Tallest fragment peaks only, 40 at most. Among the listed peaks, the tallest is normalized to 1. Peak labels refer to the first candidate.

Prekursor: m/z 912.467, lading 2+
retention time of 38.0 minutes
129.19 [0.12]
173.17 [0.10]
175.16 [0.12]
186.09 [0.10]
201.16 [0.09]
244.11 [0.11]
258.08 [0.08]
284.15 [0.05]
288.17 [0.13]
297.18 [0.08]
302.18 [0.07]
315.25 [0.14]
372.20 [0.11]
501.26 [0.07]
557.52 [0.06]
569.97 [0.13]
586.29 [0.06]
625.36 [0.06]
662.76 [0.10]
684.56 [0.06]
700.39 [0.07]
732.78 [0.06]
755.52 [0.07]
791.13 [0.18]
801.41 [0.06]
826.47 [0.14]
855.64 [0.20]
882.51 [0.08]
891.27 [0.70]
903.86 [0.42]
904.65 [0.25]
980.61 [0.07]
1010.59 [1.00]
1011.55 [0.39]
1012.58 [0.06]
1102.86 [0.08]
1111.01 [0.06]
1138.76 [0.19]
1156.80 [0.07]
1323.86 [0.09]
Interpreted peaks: 175.16 = y1, 244.11 = b2, 288.17 = y2, 297.18 = b3-H2O, 315.25 = b3, 372.20 = b4, 501.26 = b5, 569.97 = y10^2, 662.76 = y12^2, 755.52 = y14^2, 791.13 = y15^2, 826.47 = y7, 855.64 = y16^2, 903.86 = prec-H2O^2, 980.61 = b10-H2O, 1010.59 = y9, 1011.55 = y9 13C, 1138.76 = y10, 1323.86 = y12
Suggested sequence: (+43.01)-AEAGEGQKPSPAQLELR (good)
Formula: C76H126N24O28
Theoretical neutral mass: 1822.9173 Da
Explained intensity: 61%
Cleavages seen: 10 of 16
Source protein: Pyridoxal kinase (Pdxk, Q8K183)
Taxon: Mus musculus
Order not shown by the fragments: G6-Q7, P9-S10, P11-E15

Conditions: Sample origin: Mus musculus. The proteins were cleaved with trypsin. For these measurements the instrument was Orbitrap Fusion ETD and fragmentation was done by HCD. Fragment m/z values are accurate only to about 0.5.